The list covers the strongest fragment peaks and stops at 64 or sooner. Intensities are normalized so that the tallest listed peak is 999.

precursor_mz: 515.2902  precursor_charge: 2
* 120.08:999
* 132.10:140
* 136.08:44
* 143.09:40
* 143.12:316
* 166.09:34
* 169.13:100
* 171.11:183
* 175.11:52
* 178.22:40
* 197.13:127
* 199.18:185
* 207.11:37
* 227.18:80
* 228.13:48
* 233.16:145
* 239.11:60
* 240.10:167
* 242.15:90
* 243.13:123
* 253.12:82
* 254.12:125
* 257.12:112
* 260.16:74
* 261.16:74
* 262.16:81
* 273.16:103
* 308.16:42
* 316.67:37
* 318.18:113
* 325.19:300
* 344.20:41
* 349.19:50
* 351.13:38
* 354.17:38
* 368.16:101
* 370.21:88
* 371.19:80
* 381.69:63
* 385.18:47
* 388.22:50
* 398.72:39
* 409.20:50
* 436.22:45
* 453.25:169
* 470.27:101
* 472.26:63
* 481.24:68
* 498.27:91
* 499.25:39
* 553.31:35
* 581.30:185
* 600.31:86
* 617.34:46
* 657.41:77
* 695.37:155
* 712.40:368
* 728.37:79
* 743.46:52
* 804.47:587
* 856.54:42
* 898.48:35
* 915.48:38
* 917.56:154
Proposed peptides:
* GLFPVQQQI | 99%
Molecular formula: C48H76N12O13; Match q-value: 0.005; Species: Homo sapiens; Order not shown by the fragments: G1-L2, P4-Q6
Annotation:
* 120.08:999 "imm(F)"
* 132.10:140 "y1"
* 136.08:44 "n/a"
* 143.09:40 "n/a"
* 143.12:316 "a2"
* 166.09:34 "n/a"
* 169.13:100 "n/a"
* 171.11:183 "b2"
* 175.11:52 "n/a"
* 178.22:40 "n/a"
* 197.13:127 "n/a"
* 199.18:185 "n/a"
* 207.11:37 "n/a"
* 227.18:80 "n/a"
* 228.13:48 "n/a"
* 233.16:145 "n/a"
* 239.11:60 "n/a"
* 240.10:167 "n/a"
* 242.15:90 "y2-H2O"
* 243.13:123 "y2-NH3"
* 253.12:82 "n/a"
* 254.12:125 "n/a"
* 257.12:112 "n/a"
* 260.16:74 "y2"
* 261.16:74 "n/a"
* 262.16:81 "n/a"
* 273.16:103 "n/a"
* 308.16:42 "n/a"
* 316.67:37 "n/a"
* 318.18:113 "b3"
* 325.19:300 "internal PVQ"
* 344.20:41 "internal FPV"
* 349.19:50 "n/a"
* 351.13:38 "n/a"
* 354.17:38 "n/a"
* 368.16:101 "n/a"
* 370.21:88 "y3-H2O"
* 371.19:80 "y3-NH3"
* 381.69:63 "n/a"
* 385.18:47 "internal QQQ"
* 388.22:50 "y3"
* 398.72:39 "n/a"
* 409.20:50 "n/a"
* 436.22:45 "n/a"
* 453.25:169 "internal PVQQ"
* 470.27:101 "n/a"
* 472.26:63 "internal FPVQ"
* 481.24:68 "n/a"
* 498.27:91 "y4-H2O"
* 499.25:39 "y4-NH3"
* 553.31:35 "n/a"
* 581.30:185 "internal PVQQQ"
* 600.31:86 "n/a"
* 617.34:46 "n/a"
* 657.41:77 "n/a"
* 695.37:155 "y6-NH3"
* 712.40:368 "y6"
* 728.37:79 "n/a"
* 743.46:52 "n/a"
* 804.47:587 "n/a"
* 856.54:42 "n/a"
* 898.48:35 "b8"
* 915.48:38 "n/a"
* 917.56:154 "n/a"
Further peaks fit a co-eluting peptide: ILFNRVLGV (2+), giving y2 at 175.11 | b2 at 227.18 | y6 at 657.41 | b6 at 743.46 | y7 at 804.47 | b7 at 856.54 | y8 at 917.56

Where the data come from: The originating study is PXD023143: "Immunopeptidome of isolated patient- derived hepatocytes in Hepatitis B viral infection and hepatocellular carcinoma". Sample source (organism): Homo sapiens. HLA-I immunoprecipitation from isolated hepatocytes; peptides eluted with 0.15% TFA, 10 kDa filtered, C18/HLB desalted; nanoLC (50 cm C18, 2 h gradient) on Orbitrap Fusion Lumos, positive mode, DDA with HCD fragmentation. Sample conditions: extract: HLA-I bound peptides (immunoprecipitation). Take into account that no protease digestion was applied to these peptides. The measurements used Orbitrap Fusion Lumos as the mass spectrometer and HCD for fragmentation.